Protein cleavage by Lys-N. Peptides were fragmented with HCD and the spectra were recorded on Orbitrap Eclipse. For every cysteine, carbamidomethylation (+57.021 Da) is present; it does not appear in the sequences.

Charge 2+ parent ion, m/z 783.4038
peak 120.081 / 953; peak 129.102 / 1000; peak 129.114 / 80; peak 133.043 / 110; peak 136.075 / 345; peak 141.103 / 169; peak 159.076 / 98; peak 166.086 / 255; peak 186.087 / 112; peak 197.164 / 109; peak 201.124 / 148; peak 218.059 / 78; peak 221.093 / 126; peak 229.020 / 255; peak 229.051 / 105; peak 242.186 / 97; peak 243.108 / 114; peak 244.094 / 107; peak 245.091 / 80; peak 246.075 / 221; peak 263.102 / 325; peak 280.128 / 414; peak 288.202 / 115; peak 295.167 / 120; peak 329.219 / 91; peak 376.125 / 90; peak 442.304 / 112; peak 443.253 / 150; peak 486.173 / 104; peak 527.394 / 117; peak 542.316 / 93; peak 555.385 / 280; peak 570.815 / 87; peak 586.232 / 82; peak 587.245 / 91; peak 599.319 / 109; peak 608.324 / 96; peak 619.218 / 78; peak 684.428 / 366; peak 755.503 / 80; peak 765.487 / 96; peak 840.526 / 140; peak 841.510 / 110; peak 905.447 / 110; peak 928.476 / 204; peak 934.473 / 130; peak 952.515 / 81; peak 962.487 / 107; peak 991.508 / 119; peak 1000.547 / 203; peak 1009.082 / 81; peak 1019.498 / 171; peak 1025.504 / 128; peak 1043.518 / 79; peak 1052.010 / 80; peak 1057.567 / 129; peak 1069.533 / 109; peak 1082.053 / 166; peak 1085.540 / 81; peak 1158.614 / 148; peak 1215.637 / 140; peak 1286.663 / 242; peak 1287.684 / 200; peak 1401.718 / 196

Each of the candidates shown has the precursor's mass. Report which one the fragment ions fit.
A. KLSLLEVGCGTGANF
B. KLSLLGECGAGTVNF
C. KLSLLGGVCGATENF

KLSLLEVGCGTGANF, labeled A.

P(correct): 0.99
Fragment ions:
  166.086 y(1)
  280.128 y(2)
  242.186 b(2)
  329.219 b(3)
  442.304 b(4)
  555.385 b(5)
  684.428 b(6)
  840.526 b(8)
  1000.547 b(9)
  1057.567 b(10)
  1158.614 b(11)
  1215.637 b(12)
  608.324 b(12)++
  1286.663 b(13)
  263.102 y(2)-NH3
  765.487 b(7)-H2O
  570.815 b(11)-H2O++
  599.319 b(12)-H2O++
  527.394 a(5)
  243.108 GAN internal
  376.125 GCGT internal
  443.253 SLLE internal
  120.081 imm(F)
  133.043 imm(C(cam))